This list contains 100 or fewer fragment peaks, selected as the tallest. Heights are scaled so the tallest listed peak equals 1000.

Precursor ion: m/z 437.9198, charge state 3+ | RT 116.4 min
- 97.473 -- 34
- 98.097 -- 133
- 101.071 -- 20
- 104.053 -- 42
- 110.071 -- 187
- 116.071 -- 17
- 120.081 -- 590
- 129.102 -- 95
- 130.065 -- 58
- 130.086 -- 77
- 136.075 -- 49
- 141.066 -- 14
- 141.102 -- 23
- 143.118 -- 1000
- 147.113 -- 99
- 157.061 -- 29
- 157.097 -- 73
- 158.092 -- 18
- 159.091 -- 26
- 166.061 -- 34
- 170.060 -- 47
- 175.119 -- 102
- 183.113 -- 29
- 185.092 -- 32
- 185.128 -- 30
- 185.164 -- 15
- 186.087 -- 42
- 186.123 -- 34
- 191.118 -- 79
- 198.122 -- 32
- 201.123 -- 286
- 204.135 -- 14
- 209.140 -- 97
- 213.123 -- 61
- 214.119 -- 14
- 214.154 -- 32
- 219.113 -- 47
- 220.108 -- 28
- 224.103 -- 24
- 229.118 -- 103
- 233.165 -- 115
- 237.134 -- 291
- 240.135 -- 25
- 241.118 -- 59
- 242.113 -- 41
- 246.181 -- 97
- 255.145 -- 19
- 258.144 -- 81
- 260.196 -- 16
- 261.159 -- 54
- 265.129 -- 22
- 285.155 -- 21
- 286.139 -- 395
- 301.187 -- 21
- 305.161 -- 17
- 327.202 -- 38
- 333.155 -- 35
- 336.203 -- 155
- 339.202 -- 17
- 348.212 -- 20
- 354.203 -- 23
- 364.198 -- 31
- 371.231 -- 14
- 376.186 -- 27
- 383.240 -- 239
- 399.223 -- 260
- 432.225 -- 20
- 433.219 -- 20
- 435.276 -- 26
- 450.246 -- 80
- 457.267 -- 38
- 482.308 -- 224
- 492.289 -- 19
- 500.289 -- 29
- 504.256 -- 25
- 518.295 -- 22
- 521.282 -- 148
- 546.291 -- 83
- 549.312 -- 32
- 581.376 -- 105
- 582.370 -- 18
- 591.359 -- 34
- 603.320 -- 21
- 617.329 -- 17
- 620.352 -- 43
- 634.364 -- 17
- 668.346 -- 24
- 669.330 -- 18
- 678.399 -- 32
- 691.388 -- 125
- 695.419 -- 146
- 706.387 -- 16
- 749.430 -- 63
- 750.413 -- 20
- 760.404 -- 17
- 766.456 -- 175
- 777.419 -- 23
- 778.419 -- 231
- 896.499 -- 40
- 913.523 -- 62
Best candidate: (+57.02)-LDLFANVVHVK
ID confidence: likely
Next best: n/a
Peak identities: 110.071 immonium H, 120.081 immonium F, 129.102 y1-H2O, 130.086 y1-NH3, 143.118 a1, 147.113 y1, 158.092 int(AN-CO), 186.087 int(AN), 186.123 int(NV-CO), 191.118 int(FA-CO), 201.123 int(DL-CO), 209.140 int(VH-CO), 214.119 int(NV), 219.113 int(FA), 229.118 int(DL), 233.165 int(LF-CO), 237.134 int(VH), 246.181 y2, 258.144 a2, 261.159 int(LF), 285.155 int(ANV), 286.139 b2, 333.155 int(FAN), 336.203 int(VVH), 348.212 y6^2, 371.231 a3, 376.186 int(DLF), 383.240 y3, 399.223 b3, 432.225 int(FANV), 450.246 int(NVVH), 457.267 y8^2, 482.308 y4, 518.295 a4, 546.291 b4, 581.376 y5, 617.329 b5, 678.399 y6-NH3, 695.419 y6, 749.430 y7-NH3, 766.456 y7, 896.499 y8-NH3, 913.523 y8

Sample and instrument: The sample was prepared from Mus musculus. Experimental condition: genotype: wild type. The enzyme used for digestion was trypsin. Acquisition details: instrument Q Exactive Plus, fragmentation HCD.